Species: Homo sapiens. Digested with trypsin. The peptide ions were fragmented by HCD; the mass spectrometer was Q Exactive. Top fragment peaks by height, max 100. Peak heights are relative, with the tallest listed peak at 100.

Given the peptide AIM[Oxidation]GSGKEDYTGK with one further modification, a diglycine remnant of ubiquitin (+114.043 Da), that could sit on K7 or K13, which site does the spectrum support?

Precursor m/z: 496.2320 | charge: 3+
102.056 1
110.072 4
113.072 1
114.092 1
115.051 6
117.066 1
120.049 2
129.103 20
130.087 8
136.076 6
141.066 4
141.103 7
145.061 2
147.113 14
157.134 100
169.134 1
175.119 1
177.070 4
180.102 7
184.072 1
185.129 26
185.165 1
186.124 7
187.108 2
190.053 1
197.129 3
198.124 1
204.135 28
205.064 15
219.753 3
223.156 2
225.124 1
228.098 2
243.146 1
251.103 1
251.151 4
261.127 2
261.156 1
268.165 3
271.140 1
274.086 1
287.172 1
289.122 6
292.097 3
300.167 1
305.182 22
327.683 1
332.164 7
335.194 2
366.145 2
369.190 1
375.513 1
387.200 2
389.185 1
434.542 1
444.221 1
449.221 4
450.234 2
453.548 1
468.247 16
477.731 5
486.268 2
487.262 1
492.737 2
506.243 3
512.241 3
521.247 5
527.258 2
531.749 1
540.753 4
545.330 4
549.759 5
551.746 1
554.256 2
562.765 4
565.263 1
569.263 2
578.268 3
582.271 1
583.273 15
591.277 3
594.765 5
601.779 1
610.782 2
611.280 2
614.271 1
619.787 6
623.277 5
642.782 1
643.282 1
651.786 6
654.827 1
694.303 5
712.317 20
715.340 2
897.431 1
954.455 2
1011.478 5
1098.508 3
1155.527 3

K7 is the site: AIM[Oxidation]GSGK[GG]EDYTGK. Supporting ion data: y2 at 204.135, y3 at 305.182 and y6 at 712.317. Fit: K7, not K13.

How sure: 99%
Fragment annotation: y1 at 147.11 | y2 at 204.14 | y3 at 305.18 | y4 at 468.25 | y5 at 583.27 | y6 at 712.32 | y7 at 954.46 | y7²⁺ at 477.73 | y8 at 1011.48 | y8²⁺ at 506.24 | y9 at 1098.51 | y9²⁺ at 549.76 | y10 at 1155.53 | y10²⁺ at 578.27 | y11²⁺ at 651.79 | b2 at 185.13 | b3 at 332.16 | b4 at 389.19 | y1-H2O at 129.10 | y1-NH3 at 130.09 | y2-H2O at 186.12 | y2-NH3 at 187.11 | y3-H2O at 287.17 | y4-H2O at 450.23 | y5-H2O at 565.26 | y6-H2O at 694.30 | y9-H2O²⁺ at 540.75 | y10-H2O²⁺ at 569.26 | y11-CH4SO²⁺ at 619.79 | y11-H2O²⁺ at 642.78 | b3-CH4SO at 268.17 | a2 at 157.13 | int. GS-CO at 117.07 | int. GS at 145.06 | int. M[Oxidation]G-CO at 177.07 | int. M[Oxidation]G at 205.06 | int. IM[Oxidation] at 261.13 | int. M[Oxidation]GS-H2O at 274.09 | int. M[Oxidation]GS at 292.10 | int. GK[GG] at 300.17 | int. SGK[GG]-H2O at 369.19 | int. SGK[GG] at 387.20 | int. GSGK[GG] at 444.22 | Imm-E at 102.06 | Imm-Y at 136.08 | y11-H2O²⁺ iso1 at 643.28